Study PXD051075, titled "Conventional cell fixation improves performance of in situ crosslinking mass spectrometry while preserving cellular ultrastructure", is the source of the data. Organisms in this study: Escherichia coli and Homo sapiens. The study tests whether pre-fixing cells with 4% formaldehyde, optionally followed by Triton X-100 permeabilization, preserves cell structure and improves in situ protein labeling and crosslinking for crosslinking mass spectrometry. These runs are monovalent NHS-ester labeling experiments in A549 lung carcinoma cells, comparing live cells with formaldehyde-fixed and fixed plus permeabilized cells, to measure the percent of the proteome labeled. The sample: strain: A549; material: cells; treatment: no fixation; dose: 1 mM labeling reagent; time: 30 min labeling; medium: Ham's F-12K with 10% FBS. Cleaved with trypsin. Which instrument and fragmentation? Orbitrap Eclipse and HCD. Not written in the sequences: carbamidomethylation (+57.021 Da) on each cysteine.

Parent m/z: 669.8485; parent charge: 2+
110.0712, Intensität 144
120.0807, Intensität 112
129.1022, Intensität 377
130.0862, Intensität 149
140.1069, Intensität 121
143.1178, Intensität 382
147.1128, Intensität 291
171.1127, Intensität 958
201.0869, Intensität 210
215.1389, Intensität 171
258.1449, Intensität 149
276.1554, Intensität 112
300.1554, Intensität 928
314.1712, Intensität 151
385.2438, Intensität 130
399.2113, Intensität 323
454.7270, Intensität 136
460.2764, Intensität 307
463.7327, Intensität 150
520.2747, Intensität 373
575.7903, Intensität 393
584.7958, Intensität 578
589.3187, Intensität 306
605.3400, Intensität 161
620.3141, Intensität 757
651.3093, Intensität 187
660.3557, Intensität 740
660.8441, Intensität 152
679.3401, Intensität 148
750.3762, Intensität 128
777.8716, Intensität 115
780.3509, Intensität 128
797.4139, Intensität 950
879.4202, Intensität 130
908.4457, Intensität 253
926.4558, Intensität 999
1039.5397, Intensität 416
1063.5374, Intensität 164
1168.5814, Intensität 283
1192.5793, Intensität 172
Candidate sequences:
1. VAEIEHAEK[Propionyl]EK, probability 90%
Modifications: propionylation on K9
Calculated monoisotopic mass: 1337.6827 Da
Error: -0.2 ppm
Intensity explained: 91%
Order taken from the database: none
Assignments: 110.0712 Imm-H, 129.1022 y1-H2O, 130.0862 y1-NH3, 143.1178 a2, 147.1128 y1, 171.1127 b2, 201.0869 AE internal, 258.1449 y2-H2O, 276.1554 y2, 300.1554 b3, 314.1712 EK[Propionyl] internal, 399.2113 y6^2, 454.7270 y7-H2O^2, 460.2764 y3, 463.7327 y7^2, 520.2747 y8^2, 575.7903 y9-H2O^2, 584.7958 y9^2, 589.3187 y4, 620.3141 y10^2, 660.3557 y5, 660.8441 parent-H2O^2, 679.3401 b6, 750.3762 b7, 797.4139 y6, 879.4202 b8, 908.4457 y7-H2O, 926.4558 y7, 1039.5397 y8, 1063.5374 b9, 1168.5814 y9, 1192.5793 b10